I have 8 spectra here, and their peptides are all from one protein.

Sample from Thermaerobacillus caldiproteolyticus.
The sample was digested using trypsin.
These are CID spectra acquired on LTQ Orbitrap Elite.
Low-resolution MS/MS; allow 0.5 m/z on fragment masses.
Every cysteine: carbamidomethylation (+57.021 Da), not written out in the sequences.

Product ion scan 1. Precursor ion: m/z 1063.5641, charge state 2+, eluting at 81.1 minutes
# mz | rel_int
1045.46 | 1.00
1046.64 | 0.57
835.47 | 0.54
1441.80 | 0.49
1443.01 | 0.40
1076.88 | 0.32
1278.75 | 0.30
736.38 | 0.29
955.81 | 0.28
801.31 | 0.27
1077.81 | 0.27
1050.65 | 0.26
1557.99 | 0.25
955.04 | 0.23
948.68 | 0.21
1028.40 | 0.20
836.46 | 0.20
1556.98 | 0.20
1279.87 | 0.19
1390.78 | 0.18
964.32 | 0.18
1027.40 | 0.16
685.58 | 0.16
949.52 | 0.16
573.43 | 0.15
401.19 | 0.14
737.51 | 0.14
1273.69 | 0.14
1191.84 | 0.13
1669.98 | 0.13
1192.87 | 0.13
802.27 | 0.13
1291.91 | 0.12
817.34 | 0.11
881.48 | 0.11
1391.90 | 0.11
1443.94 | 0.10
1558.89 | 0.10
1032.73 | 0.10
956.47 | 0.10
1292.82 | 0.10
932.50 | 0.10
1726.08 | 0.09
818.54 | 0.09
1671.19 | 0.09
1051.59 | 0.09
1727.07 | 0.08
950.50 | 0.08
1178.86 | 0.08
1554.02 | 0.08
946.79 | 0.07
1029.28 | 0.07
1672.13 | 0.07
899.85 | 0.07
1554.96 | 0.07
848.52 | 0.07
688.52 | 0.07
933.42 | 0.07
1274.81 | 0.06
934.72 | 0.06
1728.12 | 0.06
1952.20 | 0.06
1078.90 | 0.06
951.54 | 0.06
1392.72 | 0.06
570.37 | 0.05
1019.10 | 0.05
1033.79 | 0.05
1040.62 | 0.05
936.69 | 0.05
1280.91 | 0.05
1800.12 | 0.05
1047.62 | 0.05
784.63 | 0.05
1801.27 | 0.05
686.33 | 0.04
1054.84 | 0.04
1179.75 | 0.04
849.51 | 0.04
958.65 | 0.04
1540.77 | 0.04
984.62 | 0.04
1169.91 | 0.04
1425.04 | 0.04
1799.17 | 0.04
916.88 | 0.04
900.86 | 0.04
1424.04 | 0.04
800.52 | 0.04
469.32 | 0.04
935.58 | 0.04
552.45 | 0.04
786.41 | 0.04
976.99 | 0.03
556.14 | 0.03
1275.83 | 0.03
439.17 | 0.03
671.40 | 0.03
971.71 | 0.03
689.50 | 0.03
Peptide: AKQELDYSDKIVYGDLLR (0.99)
Fragment matches: [(401.19, "y3+"), (573.43, "y5+"), (736.38, "y6+"), (835.47, "y7+"), (948.68, "y8+"), (1076.88, "y9+"), (1191.84, "y10+"), (1278.75, "y11+"), (1441.80, "y12+"), (1556.98, "y13+"), (1669.98, "y14+"), (1799.17, "y15+"), (964.32, "y16++"), (1028.40, "y17++"), (570.37, "b5+"), (685.58, "b6+"), (848.52, "b7+"), (1050.65, "b9+"), (1291.91, "b11+"), (1390.78, "b12+"), (1554.02, "b13+"), (1726.08, "b15+"), (1952.20, "b17+"), (439.17, "b4-H2O+"), (552.45, "b5-H2O+"), (1273.69, "b11-H2O+"), (1054.84, "precursor-H2O++"), (737.51, "y6+ iso1"), (836.46, "y7+ iso1"), (849.51, "b7+ iso1"), (949.52, "y8+ iso1"), (1051.59, "b9+ iso1"), (1077.81, "y9+ iso1"), (1279.87, "y11+ iso1"), (1292.82, "b11+ iso1"), (1391.90, "b12+ iso1"), (1554.96, "b13+ iso1"), (1727.07, "b15+ iso1"), (1800.12, "y15+ iso1")]

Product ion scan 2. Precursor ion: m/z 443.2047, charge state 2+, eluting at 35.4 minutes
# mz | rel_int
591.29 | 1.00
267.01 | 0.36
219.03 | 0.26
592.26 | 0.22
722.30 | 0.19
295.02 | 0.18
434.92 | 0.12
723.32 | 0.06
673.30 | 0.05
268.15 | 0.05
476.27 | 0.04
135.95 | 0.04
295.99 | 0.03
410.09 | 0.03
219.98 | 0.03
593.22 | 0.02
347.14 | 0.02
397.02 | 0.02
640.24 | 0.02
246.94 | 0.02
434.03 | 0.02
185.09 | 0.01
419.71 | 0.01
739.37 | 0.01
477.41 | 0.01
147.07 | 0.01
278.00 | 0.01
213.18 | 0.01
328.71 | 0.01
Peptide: YMDESLK (0.99)
Fragment matches: [(147.07, "y1+"), (347.14, "y3+"), (476.27, "y4+"), (591.29, "y5+"), (722.30, "y6+"), (295.02, "b2+"), (410.09, "b3+"), (267.01, "a2+"), (434.92, "precursor-NH3++"), (477.41, "y4+ iso1"), (592.26, "y5+ iso1"), (723.32, "y6+ iso1")]

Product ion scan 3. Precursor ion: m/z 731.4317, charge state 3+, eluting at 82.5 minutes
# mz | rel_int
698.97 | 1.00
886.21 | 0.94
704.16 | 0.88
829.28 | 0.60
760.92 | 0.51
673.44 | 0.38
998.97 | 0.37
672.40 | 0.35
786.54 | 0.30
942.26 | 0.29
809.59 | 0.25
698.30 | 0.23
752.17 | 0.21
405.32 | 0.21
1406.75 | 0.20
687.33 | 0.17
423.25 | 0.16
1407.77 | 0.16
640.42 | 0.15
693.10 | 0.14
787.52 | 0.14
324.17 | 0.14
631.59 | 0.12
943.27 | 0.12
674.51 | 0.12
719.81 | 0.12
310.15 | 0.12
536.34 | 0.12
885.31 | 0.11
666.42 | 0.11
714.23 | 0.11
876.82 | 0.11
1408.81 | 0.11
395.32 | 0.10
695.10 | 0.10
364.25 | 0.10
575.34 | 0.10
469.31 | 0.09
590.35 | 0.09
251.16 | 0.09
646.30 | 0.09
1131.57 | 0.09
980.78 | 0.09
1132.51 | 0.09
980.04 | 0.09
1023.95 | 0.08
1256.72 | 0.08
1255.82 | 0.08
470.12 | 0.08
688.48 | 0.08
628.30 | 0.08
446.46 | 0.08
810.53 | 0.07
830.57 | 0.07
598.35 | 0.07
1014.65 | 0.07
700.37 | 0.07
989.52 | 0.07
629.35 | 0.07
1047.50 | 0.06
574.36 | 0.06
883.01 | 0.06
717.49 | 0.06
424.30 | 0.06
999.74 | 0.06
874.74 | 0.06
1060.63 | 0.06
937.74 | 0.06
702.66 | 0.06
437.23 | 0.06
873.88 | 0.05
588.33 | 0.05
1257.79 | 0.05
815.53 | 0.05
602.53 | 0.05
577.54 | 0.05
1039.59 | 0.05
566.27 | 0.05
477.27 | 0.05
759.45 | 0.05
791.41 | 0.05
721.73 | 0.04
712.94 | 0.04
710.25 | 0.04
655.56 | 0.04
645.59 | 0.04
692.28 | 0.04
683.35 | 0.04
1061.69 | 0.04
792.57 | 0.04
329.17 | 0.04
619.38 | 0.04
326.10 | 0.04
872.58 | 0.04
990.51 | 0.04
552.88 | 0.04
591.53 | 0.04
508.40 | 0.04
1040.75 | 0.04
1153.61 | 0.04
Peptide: VPLIIHIPGVTDKHPEVISK (0.99)
Fragment matches: [(575.34, "y5+"), (672.40, "y6+"), (469.31, "y8++"), (1153.61, "y10+"), (1406.75, "y13+"), (704.16, "y13++"), (829.28, "y15++"), (885.31, "y16++"), (942.26, "y17++"), (998.97, "y18++"), (666.42, "y18+++"), (310.15, "b3+"), (423.25, "b4+"), (536.34, "b5+"), (673.44, "b6+"), (786.54, "b7+"), (1039.59, "b10+"), (1255.82, "b12+"), (980.04, "b18++"), (1023.95, "b19++"), (791.41, "y7-H2O+"), (695.10, "y13-H2O++"), (395.32, "a4+"), (508.40, "a5+"), (405.32, "b4-H2O+ or y7++"), (752.17, "b14-H2O++ or y14-NH3++"), (760.92, "b14++ or y14++"), (809.59, "b15++ or y7+"), (424.30, "b4+ iso1"), (674.51, "b6+ iso1"), (787.52, "b7+ iso1"), (1040.75, "b10+ iso1"), (1407.77, "y13+ iso1")]

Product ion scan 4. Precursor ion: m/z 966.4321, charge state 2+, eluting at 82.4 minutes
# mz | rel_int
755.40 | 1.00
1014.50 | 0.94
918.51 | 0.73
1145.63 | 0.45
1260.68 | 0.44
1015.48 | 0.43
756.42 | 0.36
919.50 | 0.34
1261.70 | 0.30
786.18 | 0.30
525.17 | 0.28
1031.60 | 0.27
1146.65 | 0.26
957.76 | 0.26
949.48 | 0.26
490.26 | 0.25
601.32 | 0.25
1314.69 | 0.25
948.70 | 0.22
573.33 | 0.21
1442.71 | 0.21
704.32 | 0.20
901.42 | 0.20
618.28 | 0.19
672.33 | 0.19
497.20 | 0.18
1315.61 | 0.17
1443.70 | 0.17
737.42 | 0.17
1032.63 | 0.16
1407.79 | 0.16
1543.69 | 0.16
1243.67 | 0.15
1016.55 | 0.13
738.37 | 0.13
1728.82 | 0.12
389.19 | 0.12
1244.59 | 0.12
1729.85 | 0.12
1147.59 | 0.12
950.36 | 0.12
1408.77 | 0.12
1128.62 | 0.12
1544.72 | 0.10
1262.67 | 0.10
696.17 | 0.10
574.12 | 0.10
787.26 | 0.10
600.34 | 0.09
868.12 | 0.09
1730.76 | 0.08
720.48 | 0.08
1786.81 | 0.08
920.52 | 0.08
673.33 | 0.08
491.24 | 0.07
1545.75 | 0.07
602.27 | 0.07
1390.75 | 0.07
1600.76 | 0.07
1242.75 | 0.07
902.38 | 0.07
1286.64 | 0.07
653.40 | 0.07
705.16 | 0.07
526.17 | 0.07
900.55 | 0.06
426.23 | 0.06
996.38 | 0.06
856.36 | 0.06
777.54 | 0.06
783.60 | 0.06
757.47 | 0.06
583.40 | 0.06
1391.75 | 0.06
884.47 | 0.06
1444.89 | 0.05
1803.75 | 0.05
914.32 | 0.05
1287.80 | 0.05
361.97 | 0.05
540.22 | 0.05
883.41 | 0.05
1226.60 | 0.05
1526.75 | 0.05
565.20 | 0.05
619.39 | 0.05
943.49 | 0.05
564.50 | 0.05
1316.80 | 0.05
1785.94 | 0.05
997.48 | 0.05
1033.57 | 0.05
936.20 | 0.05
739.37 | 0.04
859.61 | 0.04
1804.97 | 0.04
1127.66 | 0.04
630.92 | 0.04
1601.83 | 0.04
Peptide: (-17.03)-QSYYFDNLYHQTGQGK (0.99)
Fragment matches: [(389.19, "y4+"), (490.26, "y5+"), (618.28, "y6+"), (755.40, "y7+"), (918.51, "y8+"), (1031.60, "y9+"), (1145.63, "y10+"), (573.33, "y10++"), (1260.68, "y11+"), (630.92, "y11++"), (1407.79, "y12+"), (704.32, "y12++"), (786.18, "y13++"), (525.17, "b4+"), (672.33, "b5+"), (901.42, "b7+"), (1014.50, "b8+"), (1314.69, "b10+"), (1442.71, "b11+"), (1543.69, "b12+"), (1600.76, "b13+"), (1728.82, "b14+"), (1785.94, "b15+"), (600.34, "y6-H2O+"), (601.32, "y6-NH3+"), (737.42, "y7-H2O+"), (900.55, "y8-H2O+"), (1127.66, "y10-H2O+"), (1128.62, "y10-NH3+"), (1242.75, "y11-H2O+"), (1243.67, "y11-NH3+"), (1390.75, "y12-NH3+"), (883.41, "b7-H2O+"), (884.47, "b7-NH3+"), (996.38, "b8-H2O+"), (1526.75, "b12-NH3+"), (497.20, "a4+"), (1286.64, "a10+"), (957.76, "precursor-H2O++"), (491.24, "y5+ iso1"), (526.17, "b4+ iso1"), (602.27, "y6-NH3+ iso1"), (619.39, "y6+ iso1"), (673.33, "b5+ iso1"), (756.42, "y7+ iso1"), (902.38, "b7+ iso1"), (919.50, "y8+ iso1"), (1015.48, "b8+ iso1"), (1032.63, "y9+ iso1"), (1146.65, "y10+ iso1"), (1244.59, "y11-NH3+ iso1"), (1261.70, "y11+ iso1"), (1315.61, "b10+ iso1"), (1391.75, "y12-NH3+ iso1"), (1408.77, "y12+ iso1"), (1443.70, "b11+ iso1"), (1544.72, "b12+ iso1"), (1601.83, "b13+ iso1"), (1729.85, "b14+ iso1")]

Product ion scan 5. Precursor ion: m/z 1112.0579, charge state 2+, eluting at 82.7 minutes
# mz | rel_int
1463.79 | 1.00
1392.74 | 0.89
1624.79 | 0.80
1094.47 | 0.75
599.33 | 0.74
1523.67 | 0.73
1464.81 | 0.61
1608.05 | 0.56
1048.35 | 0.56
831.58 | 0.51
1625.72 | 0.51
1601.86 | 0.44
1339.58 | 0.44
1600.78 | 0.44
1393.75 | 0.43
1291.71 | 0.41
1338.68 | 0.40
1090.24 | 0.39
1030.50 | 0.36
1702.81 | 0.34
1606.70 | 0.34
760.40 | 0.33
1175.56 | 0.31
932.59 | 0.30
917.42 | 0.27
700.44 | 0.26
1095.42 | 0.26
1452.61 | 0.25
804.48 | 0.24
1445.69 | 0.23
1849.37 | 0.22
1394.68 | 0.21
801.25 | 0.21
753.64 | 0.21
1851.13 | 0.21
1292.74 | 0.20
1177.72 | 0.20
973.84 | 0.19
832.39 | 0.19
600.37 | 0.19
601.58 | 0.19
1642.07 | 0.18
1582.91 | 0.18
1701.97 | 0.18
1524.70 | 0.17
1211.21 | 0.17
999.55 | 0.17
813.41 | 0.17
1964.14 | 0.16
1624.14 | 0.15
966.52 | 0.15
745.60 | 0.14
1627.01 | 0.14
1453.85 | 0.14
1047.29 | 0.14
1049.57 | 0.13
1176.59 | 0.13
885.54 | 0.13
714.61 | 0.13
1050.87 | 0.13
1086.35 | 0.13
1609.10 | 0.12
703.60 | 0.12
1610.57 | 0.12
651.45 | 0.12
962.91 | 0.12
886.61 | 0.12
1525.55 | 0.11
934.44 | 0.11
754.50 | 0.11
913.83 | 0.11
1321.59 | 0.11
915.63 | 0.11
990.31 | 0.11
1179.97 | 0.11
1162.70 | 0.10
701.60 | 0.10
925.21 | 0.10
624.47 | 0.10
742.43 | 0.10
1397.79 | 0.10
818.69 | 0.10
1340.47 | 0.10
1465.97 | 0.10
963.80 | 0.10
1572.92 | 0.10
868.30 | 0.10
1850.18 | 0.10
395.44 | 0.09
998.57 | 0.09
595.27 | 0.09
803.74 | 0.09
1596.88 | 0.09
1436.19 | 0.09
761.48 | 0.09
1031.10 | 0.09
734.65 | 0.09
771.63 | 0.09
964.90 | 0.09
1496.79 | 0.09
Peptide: GAVFFTHATNEYNATPEILK (0.99)
Fragment matches: [(599.33, "y5+"), (700.44, "y6+"), (771.63, "y7+"), (885.54, "y8+"), (1177.72, "y10+"), (1291.71, "y11+"), (1392.74, "y12+"), (1463.79, "y13+"), (1600.78, "y14+"), (1701.97, "y15+"), (925.21, "y16++"), (998.57, "y17++"), (1048.35, "y18++"), (760.40, "b7+"), (831.58, "b8+"), (932.59, "b9+"), (1175.56, "b11+"), (1338.68, "b12+"), (1452.61, "b13+"), (1523.67, "b14+"), (1624.79, "b15+"), (742.43, "b7-H2O+"), (813.41, "b8-H2O+"), (1321.59, "b12-NH3+"), (1606.70, "b15-H2O+"), (595.27, "a6+"), (600.37, "y5+ iso1"), (701.60, "y6+ iso1"), (761.48, "b7+ iso1"), (832.39, "b8+ iso1"), (1176.59, "b11+ iso1"), (1292.74, "y11+ iso1"), (1393.75, "y12+ iso1"), (1464.81, "y13+ iso1"), (1524.70, "b14+ iso1"), (1601.86, "y14+ iso1"), (1625.72, "b15+ iso1")]

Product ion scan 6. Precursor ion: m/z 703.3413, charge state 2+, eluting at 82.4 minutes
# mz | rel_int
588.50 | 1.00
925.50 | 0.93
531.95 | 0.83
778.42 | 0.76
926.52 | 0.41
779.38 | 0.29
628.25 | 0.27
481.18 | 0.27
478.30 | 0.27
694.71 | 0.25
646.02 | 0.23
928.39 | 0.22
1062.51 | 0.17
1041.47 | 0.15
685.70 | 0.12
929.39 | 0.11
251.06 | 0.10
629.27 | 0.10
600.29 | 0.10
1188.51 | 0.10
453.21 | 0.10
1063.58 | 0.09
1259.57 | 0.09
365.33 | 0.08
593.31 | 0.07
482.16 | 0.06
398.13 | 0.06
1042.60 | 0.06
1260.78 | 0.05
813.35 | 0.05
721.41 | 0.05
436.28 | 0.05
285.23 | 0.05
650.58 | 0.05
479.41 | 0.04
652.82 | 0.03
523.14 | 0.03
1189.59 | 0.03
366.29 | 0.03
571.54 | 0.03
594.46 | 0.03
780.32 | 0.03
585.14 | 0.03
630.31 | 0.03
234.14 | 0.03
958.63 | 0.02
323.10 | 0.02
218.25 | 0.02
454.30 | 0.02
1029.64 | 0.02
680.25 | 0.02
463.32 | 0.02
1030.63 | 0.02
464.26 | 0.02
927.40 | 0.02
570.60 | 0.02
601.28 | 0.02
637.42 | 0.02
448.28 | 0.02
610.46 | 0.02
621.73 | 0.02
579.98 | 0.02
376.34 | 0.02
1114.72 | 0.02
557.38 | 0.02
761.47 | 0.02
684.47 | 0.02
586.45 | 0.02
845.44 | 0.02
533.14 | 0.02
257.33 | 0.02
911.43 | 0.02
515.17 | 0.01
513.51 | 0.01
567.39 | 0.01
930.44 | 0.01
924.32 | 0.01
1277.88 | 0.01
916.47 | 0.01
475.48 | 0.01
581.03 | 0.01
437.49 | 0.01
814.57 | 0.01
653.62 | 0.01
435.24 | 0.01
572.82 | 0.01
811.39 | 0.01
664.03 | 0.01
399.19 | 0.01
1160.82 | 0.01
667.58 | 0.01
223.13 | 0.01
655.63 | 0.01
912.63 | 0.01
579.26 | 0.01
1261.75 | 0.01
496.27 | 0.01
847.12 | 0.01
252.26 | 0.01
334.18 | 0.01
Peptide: DDIHFGQDLFAK (0.99)
Fragment matches: [(218.25, "y2+"), (365.33, "y3+"), (478.30, "y4+"), (593.31, "y5+"), (721.41, "y6+"), (778.42, "y7+"), (925.50, "y8+"), (1062.51, "y9+"), (531.95, "y9++"), (588.50, "y10++"), (646.02, "y11++"), (481.18, "b4+"), (628.25, "b5+"), (813.35, "b7+"), (928.39, "b8+"), (1041.47, "b9+"), (1188.51, "b10+"), (1259.57, "b11+"), (453.21, "a4+"), (600.29, "a5+"), (479.41, "y4+ iso1"), (482.16, "b4+ iso1"), (594.46, "y5+ iso1"), (629.27, "b5+ iso1"), (779.38, "y7+ iso1"), (926.52, "y8+ iso1"), (929.39, "b8+ iso1"), (1042.60, "b9+ iso1"), (1063.58, "y9+ iso1"), (1189.59, "b10+ iso1")]

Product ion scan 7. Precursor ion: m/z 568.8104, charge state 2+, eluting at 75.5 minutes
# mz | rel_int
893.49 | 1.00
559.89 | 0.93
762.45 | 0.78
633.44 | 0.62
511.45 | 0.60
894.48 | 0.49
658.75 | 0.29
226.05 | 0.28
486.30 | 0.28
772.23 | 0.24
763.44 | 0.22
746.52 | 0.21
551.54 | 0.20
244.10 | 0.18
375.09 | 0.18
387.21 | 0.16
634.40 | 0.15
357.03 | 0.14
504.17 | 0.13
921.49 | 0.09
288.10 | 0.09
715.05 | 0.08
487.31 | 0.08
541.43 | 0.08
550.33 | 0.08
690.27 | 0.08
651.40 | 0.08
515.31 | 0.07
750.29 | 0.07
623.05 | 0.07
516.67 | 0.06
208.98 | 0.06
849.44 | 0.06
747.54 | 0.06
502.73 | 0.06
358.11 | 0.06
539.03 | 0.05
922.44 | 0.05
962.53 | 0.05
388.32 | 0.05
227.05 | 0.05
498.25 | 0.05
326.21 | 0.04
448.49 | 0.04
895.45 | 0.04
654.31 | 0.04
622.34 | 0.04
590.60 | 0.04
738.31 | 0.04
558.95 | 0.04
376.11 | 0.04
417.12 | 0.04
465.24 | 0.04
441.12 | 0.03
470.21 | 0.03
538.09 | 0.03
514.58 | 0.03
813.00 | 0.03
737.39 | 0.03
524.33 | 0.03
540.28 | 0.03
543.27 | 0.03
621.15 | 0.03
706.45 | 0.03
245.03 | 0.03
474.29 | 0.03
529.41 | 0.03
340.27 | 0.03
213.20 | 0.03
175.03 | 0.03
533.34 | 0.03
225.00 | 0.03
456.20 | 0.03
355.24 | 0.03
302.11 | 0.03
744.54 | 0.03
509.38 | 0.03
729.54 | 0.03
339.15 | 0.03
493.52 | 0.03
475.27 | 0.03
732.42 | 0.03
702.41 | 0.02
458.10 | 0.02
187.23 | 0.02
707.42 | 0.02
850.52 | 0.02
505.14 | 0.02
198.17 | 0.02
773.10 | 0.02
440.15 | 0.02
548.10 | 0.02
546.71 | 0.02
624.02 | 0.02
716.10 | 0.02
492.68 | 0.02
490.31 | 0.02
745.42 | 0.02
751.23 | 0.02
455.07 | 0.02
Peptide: DKMEFVVLR (0.99)
Fragment matches: [(175.03, "y1+"), (288.10, "y2+"), (387.21, "y3+"), (486.30, "y4+"), (633.44, "y5+"), (762.45, "y6+"), (893.49, "y7+"), (511.45, "y8++"), (244.10, "b2+"), (375.09, "b3+"), (504.17, "b4+"), (750.29, "b6+"), (849.44, "b7+"), (962.53, "b8+"), (226.05, "b2-H2O+"), (357.03, "b3-H2O+"), (559.89, "precursor-H2O++"), (376.11, "b3+ iso1"), (388.32, "y3+ iso1"), (487.31, "y4+ iso1"), (505.14, "b4+ iso1"), (634.40, "y5+ iso1"), (751.23, "b6+ iso1"), (763.44, "y6+ iso1"), (850.52, "b7+ iso1"), (894.48, "y7+ iso1")]

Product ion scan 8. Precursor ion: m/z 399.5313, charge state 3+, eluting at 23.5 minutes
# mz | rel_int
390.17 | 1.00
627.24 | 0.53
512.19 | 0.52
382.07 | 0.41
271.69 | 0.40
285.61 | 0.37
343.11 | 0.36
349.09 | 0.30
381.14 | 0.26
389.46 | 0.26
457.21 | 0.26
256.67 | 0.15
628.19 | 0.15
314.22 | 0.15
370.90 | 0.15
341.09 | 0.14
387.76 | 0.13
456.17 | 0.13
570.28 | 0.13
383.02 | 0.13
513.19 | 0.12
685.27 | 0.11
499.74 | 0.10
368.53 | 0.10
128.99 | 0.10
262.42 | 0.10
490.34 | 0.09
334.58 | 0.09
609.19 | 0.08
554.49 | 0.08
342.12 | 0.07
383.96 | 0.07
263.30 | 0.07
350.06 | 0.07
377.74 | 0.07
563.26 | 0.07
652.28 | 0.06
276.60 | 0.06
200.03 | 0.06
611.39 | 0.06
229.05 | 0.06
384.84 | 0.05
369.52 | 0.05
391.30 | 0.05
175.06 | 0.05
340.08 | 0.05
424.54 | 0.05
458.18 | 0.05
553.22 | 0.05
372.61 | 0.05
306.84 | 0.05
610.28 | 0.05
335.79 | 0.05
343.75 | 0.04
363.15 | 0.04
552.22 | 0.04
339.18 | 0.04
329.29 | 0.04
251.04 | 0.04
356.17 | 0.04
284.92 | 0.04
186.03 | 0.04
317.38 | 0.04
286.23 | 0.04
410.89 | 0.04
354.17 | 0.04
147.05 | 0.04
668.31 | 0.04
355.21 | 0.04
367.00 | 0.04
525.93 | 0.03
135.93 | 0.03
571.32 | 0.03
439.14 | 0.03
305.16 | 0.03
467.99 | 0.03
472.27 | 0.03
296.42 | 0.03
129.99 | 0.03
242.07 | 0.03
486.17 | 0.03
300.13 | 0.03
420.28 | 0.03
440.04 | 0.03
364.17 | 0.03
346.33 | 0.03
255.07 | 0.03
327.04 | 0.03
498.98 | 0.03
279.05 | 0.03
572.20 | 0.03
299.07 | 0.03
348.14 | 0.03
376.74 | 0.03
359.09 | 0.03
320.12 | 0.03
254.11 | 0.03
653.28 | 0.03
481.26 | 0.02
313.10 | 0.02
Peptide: AKQELDYSDK (0.99)
Fragment matches: [(147.05, "y1+"), (349.09, "y3+"), (512.19, "y4+"), (256.67, "y4++"), (627.24, "y5+"), (314.22, "y5++"), (370.90, "y6++"), (200.03, "b2+"), (457.21, "b4+"), (570.28, "b5+"), (285.61, "b5++"), (685.27, "b6+"), (343.11, "b6++"), (128.99, "y1-H2O+"), (490.34, "y8-H2O++"), (300.13, "a3+"), (350.06, "y3+ iso1"), (458.18, "b4+ iso1"), (513.19, "y4+ iso1"), (571.32, "b5+ iso1"), (628.19, "y5+ iso1")]

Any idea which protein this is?
Phosphoglycerol transferase MdoB-like AlkP superfamily enzyme (HNR31_000223, A0A7W0BWI9).

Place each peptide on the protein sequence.
QSYYFDNLYHQTGQGK (279-294), GAVFFTHATNEYNATPEILK (312-331), YMDESLK (441-447), VPLIIHIPGVTDKHPEVISK (501-520), DDIHFGQDLFAK (541-552), DKMEFVVLR (553-561), AKQELDYSDK (598-607), AKQELDYSDKIVYGDLLR (598-615).

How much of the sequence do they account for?
Residues covered: 102; residues in the protein: 619; coverage: 16%.